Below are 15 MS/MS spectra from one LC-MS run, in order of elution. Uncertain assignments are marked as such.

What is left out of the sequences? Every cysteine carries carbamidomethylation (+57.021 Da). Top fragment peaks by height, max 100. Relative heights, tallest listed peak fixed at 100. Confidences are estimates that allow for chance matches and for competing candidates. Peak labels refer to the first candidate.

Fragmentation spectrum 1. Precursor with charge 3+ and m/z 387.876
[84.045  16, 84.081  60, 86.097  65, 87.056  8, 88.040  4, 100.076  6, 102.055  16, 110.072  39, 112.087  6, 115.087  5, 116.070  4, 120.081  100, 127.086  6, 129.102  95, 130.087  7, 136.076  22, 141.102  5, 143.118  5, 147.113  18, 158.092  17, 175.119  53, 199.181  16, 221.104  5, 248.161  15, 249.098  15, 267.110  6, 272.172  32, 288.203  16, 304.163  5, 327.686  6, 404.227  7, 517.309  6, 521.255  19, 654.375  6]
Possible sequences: not identified
Measured neutral mass: 1160.606 Da

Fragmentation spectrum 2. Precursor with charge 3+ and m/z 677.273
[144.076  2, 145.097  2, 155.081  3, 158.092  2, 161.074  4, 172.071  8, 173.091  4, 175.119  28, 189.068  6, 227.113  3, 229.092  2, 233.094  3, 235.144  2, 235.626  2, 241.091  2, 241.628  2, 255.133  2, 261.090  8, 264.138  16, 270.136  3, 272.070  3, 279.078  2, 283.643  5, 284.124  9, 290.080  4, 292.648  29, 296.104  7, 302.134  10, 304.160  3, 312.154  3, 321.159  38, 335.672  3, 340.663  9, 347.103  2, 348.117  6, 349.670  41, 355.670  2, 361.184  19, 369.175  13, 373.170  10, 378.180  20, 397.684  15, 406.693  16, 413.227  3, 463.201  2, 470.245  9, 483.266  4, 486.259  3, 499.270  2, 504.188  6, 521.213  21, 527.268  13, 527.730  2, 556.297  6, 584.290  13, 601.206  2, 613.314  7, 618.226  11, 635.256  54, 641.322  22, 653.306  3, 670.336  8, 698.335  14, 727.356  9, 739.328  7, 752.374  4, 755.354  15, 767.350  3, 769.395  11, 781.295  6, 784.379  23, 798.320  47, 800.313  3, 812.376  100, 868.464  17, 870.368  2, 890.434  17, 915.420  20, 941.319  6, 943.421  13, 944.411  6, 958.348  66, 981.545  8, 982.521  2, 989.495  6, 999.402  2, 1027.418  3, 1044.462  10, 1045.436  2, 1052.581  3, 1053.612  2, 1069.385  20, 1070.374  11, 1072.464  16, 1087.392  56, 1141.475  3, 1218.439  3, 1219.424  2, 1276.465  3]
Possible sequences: no peptide assigned
Measured neutral mass: 2028.797 Da

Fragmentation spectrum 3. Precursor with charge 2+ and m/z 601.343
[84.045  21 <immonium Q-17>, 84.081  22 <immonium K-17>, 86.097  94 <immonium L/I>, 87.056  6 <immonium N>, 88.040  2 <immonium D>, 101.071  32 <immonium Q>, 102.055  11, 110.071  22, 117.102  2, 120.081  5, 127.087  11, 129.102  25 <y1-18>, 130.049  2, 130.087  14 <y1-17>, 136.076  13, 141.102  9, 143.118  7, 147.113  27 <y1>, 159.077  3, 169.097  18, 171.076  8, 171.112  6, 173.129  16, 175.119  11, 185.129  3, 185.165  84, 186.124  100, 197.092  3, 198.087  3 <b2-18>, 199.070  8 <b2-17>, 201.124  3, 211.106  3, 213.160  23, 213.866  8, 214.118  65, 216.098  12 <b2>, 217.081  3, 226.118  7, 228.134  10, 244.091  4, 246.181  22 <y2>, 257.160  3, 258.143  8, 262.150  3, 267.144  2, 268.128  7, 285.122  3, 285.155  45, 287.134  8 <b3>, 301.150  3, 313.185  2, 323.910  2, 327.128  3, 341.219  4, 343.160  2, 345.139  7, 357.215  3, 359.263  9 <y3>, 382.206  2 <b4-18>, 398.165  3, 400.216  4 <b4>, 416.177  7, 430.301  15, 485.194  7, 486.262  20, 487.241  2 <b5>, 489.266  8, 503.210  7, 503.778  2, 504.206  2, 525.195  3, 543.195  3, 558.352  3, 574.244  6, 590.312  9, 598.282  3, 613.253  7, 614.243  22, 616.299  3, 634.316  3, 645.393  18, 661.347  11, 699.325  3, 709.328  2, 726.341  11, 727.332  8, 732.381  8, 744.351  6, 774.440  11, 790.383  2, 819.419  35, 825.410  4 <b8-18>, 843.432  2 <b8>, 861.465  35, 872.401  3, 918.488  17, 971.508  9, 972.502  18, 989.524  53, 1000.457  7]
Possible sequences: {"TNAISIQDLVK": "85%"}
Measured neutral mass: 1200.671 Da
Probable second peptide in the scan: NVAVSAATNEVK/2 at m/z 601.82, with 214.118 = b2, 285.155 = b3, 489.266 = y4, 590.312 = y5, 661.347 = y6, 819.419 = y8, 918.488 = y9, 989.524 = y10

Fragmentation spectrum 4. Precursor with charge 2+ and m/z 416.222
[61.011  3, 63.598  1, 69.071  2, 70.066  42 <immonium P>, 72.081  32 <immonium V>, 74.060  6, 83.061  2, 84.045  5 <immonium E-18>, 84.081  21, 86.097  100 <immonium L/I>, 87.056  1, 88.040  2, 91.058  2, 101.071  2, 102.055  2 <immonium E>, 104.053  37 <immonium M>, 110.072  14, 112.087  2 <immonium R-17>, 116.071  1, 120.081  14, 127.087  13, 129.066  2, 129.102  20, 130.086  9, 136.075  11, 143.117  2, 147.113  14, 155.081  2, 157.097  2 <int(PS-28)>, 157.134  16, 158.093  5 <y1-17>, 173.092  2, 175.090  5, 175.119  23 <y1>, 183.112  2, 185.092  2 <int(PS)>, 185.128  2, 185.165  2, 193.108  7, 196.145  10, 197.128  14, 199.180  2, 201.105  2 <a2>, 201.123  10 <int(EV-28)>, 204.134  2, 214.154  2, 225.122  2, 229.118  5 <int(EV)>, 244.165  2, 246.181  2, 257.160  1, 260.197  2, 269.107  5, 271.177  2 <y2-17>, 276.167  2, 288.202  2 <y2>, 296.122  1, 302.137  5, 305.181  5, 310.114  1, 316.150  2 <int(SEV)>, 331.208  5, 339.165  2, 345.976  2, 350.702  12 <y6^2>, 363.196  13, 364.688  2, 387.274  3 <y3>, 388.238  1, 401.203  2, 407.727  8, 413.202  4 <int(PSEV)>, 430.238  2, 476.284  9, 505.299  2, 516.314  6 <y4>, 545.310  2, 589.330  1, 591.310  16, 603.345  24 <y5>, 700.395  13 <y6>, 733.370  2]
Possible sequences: {"MPSEVIR": "95%"}
Measured neutral mass: 830.429 Da

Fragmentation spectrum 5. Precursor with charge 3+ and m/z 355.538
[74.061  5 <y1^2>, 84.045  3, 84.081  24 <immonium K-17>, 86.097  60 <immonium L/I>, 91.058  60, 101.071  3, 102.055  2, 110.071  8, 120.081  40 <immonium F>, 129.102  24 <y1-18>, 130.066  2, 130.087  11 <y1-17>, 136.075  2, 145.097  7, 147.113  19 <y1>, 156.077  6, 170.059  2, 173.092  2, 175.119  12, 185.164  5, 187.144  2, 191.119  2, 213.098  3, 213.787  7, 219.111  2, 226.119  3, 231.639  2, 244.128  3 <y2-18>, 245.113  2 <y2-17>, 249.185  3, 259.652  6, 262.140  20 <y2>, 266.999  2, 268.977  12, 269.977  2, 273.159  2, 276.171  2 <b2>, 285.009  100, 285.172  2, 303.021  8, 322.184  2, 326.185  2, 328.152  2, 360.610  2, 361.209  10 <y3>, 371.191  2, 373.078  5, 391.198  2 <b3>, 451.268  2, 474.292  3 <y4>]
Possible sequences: {"FKDVTLVDK": "90%"}
Measured neutral mass: 1063.592 Da

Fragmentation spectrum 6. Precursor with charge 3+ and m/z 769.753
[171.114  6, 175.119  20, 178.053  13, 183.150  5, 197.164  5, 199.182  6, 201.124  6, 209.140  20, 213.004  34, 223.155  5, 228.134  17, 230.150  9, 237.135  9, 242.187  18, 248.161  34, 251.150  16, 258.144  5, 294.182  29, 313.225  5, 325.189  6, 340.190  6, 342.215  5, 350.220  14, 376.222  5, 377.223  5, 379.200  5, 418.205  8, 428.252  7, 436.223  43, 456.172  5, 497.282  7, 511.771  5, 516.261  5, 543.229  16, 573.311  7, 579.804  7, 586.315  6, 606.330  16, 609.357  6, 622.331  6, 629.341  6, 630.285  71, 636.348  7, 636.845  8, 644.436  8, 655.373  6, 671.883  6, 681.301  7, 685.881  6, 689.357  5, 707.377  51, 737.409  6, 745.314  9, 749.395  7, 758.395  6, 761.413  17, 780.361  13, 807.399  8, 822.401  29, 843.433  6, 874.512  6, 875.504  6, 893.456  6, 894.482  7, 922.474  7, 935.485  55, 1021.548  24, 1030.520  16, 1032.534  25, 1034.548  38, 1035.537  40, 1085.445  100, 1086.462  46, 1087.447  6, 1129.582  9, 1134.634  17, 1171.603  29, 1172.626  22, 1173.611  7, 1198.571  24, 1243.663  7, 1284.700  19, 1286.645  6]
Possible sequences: unknown
Measured neutral mass: 2306.237 Da
Some peaks fit a peptide that may have been co-isolated: IKADKDNHVLHVIDTGIGMTK/3 at m/z 769.08, with 242.187 = b2, 248.161 = y2, 313.225 = b3, 379.200 = y3, 428.252 = b4, 436.223 = y4, 606.330 = y6, 707.377 = y7, 822.401 = y8, 922.474 = b8, 935.485 = y9, 1021.548 = b9, 1034.548 = y10, 1284.700 = y12

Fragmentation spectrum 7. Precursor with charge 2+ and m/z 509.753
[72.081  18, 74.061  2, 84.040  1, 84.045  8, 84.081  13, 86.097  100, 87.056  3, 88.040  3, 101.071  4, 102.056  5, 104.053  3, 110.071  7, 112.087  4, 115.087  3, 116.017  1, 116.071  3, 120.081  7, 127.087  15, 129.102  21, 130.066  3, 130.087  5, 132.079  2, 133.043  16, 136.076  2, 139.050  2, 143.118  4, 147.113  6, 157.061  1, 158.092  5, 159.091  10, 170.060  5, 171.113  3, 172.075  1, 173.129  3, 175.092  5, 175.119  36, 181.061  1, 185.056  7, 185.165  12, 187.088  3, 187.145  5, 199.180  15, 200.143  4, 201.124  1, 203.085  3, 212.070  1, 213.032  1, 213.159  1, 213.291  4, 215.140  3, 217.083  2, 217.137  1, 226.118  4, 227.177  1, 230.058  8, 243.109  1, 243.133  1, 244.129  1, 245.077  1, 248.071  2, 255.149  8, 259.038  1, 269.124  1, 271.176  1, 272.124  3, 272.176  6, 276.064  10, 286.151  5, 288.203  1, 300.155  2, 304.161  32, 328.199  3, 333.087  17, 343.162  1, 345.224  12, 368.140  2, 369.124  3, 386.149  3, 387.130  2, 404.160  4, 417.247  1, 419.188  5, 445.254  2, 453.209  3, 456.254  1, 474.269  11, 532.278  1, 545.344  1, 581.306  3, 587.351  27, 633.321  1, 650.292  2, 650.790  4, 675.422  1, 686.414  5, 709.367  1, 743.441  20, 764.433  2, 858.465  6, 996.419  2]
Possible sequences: unidentified
Measured neutral mass: 1017.491 Da

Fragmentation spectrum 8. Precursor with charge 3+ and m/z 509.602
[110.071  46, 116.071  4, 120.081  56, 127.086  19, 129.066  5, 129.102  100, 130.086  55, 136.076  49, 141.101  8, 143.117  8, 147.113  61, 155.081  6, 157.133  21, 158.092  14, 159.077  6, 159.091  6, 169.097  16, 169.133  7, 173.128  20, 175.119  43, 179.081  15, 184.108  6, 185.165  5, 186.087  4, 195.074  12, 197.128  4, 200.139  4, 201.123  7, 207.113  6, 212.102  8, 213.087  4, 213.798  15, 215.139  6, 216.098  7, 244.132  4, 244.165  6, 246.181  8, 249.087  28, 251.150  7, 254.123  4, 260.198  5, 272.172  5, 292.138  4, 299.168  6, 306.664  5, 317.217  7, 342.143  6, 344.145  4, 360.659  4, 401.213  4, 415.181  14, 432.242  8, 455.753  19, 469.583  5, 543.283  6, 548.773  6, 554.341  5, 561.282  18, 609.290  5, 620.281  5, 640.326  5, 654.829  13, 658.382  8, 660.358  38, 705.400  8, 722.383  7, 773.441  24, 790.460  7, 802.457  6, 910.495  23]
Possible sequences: unassigned
Measured neutral mass: 1525.784 Da

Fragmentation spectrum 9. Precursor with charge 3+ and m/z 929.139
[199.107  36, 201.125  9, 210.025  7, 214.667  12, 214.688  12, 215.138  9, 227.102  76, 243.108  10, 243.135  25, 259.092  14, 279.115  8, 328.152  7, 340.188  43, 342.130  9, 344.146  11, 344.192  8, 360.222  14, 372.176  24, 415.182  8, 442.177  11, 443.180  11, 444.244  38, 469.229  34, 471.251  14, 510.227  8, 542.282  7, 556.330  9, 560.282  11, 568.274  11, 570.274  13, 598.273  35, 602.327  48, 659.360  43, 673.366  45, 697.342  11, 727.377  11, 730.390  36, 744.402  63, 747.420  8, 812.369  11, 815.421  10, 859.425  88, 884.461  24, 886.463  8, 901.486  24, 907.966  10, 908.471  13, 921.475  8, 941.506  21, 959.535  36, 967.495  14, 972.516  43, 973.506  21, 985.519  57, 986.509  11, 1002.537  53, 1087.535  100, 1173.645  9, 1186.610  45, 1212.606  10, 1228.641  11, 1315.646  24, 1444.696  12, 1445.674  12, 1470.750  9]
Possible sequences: no reliable match
Measured neutral mass: 2784.395 Da

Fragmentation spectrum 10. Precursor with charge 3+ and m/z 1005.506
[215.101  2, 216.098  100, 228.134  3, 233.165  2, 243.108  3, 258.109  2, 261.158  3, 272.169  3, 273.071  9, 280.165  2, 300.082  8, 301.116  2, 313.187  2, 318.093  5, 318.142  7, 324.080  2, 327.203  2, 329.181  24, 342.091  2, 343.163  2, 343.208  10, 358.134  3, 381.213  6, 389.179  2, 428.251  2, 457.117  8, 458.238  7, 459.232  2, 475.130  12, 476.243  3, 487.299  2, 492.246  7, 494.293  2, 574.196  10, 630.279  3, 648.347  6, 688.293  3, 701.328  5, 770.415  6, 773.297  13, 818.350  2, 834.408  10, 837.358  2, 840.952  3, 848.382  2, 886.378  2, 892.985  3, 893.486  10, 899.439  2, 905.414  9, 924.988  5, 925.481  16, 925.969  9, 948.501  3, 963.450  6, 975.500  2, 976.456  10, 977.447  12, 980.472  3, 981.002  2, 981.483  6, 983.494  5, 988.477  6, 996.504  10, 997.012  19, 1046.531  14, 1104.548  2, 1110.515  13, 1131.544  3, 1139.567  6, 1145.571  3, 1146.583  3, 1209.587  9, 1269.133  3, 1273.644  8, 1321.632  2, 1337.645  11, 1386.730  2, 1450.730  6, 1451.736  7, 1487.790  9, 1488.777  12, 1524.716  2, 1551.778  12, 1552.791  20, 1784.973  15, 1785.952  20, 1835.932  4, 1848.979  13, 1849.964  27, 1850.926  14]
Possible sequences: no peptide assigned
Measured neutral mass: 3013.496 Da
Some peaks fit a peptide that may have been co-isolated: SQIFSTAADNQPTVTIQVFEGERPM(+15.99)TK/3 at m/z 1004.50, with 216.098 = b2, 329.181 = b3, 492.246 = y4, 648.347 = y5, 834.408 = y7, 963.450 = y8, 1209.587 = y10, 1337.645 = y11, 1450.730 = y12, 1551.778 = y13

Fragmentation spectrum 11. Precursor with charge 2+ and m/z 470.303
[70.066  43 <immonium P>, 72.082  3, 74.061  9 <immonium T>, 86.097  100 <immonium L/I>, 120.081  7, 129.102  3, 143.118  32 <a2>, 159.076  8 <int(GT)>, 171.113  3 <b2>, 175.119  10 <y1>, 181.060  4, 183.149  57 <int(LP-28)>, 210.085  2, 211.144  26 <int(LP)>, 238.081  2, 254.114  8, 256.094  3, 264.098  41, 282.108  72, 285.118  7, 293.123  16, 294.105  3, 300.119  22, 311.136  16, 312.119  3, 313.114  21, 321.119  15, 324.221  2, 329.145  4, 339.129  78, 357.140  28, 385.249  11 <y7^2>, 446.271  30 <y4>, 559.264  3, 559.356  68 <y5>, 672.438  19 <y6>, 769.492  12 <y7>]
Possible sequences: {"GLPILGTLR": "85%"}
Measured neutral mass: 938.591 Da

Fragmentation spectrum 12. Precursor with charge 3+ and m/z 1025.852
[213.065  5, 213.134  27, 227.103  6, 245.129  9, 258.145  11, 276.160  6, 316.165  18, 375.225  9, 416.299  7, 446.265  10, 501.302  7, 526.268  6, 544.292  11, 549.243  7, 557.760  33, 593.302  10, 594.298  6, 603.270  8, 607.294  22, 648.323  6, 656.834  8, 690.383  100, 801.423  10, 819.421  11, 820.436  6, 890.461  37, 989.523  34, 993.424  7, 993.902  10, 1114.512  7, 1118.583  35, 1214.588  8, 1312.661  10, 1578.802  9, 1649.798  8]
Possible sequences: no reliable match
Measured neutral mass: 3074.534 Da

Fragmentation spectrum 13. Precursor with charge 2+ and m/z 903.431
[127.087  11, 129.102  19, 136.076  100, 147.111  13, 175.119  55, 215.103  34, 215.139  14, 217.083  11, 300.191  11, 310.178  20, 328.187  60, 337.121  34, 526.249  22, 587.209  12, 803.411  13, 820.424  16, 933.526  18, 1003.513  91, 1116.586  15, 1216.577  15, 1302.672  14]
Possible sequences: not identified
Measured neutral mass: 1804.847 Da

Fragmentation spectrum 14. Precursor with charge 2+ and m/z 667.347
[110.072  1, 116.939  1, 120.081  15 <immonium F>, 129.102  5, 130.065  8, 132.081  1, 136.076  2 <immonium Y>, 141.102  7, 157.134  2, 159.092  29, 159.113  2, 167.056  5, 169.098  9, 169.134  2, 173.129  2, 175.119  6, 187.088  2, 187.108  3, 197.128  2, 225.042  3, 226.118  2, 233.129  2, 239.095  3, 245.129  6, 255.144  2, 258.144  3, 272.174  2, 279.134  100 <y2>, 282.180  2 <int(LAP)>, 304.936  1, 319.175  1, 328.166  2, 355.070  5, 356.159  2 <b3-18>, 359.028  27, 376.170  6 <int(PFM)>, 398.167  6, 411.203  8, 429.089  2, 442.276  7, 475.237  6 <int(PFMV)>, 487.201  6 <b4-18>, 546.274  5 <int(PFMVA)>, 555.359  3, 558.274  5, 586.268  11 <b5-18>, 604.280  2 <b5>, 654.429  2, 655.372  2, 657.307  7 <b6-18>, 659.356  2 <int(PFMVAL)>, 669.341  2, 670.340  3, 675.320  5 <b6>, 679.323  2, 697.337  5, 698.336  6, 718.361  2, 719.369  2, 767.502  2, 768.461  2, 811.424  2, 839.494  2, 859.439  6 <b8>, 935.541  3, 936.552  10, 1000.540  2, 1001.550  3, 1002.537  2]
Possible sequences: {"EPFMVALAPVPY": "75%"}
Measured neutral mass: 1332.679 Da

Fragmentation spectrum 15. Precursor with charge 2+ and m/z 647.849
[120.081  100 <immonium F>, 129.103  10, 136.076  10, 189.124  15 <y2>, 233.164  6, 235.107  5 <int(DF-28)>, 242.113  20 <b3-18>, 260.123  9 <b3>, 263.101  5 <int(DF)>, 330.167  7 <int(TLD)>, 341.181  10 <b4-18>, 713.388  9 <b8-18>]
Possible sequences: {"TGTVLSATLDFLG": "60%"}
Measured neutral mass: 1293.683 Da

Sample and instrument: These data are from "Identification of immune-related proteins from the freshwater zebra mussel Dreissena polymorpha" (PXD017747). The sample derives from Dreissena polymorpha. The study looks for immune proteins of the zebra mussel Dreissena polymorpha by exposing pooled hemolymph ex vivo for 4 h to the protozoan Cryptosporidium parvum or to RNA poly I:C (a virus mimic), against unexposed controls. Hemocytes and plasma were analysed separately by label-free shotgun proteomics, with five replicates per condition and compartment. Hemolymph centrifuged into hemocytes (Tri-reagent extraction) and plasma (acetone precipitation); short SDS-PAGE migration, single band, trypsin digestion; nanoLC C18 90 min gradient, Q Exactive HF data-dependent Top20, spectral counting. The protease used was trypsin. The instrument was Q Exactive HF.